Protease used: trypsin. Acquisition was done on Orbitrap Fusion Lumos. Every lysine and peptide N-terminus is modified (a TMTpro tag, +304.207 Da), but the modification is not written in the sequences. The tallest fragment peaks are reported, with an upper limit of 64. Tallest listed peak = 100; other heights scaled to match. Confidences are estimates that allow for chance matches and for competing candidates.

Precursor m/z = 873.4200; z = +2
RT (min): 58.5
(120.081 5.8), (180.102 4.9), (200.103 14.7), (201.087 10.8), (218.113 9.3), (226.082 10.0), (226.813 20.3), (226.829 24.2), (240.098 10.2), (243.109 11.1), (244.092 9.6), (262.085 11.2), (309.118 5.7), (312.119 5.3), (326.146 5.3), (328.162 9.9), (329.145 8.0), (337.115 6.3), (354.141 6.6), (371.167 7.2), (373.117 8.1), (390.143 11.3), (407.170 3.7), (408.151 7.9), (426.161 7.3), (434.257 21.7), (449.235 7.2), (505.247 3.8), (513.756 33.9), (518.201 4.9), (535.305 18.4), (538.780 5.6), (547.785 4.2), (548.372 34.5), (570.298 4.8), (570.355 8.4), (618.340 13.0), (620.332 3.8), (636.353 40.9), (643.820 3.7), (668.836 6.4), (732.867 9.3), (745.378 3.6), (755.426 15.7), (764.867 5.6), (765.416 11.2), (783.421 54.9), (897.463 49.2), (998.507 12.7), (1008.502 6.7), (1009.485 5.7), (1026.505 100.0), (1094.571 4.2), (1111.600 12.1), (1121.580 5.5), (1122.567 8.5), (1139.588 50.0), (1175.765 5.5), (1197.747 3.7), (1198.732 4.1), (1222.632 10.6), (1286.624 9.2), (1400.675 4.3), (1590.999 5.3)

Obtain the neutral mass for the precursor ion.
Evaluating 2 × (m/z − 1.00728) gives 1744.825 Da.

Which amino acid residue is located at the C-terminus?
It is alanine (A).

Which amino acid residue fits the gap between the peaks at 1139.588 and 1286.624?
A gap of 147.036 fits methionine (M) with oxidation, residue mass 147.035.

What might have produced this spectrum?
ETTFNELM(ox)NQQA
Confidence: 0.99

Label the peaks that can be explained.
* 218.11 = y2
* 434.26 = b1
* 535.31 = b2
* 636.35 = b3
* 783.42 = b4
* 897.46 = b5
* 1026.51 = b6
* 1139.59 = b7
* 1286.62 = b8
* 1400.68 = b9
* 200.10 = y2-H2O
* 201.09 = y2-NH3
* 328.16 = y3-H2O
* 329.15 = y3-NH3
* 618.34 = b3-H2O
* 765.42 = b4-H2O
* 1008.50 = b6-H2O
* 1009.49 = b6-NH3
* 1121.58 = b7-H2O
* 1122.57 = b7-NH3
* 1222.63 = b8-CH4SO
* 755.43 = a4
* 998.51 = a6
* 1111.60 = a7
* 226.08 = internal NE-H2O
* 243.11 = internal NQ
* 244.09 = internal NE
* 262.09 = internal M(ox)N
* 371.17 = internal NQQ
* 390.14 = internal M(ox)NQ
* 518.20 = internal M(ox)NQQ
* 120.08 = Imm-F

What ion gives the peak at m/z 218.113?
The ion at m/z 218.113 is y2, corresponding to the last 2 residues (QA), charge 1+.

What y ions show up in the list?
y2.

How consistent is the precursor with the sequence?
The theoretical value, m/z 873.4204, yields a relative error of -0.5 ppm.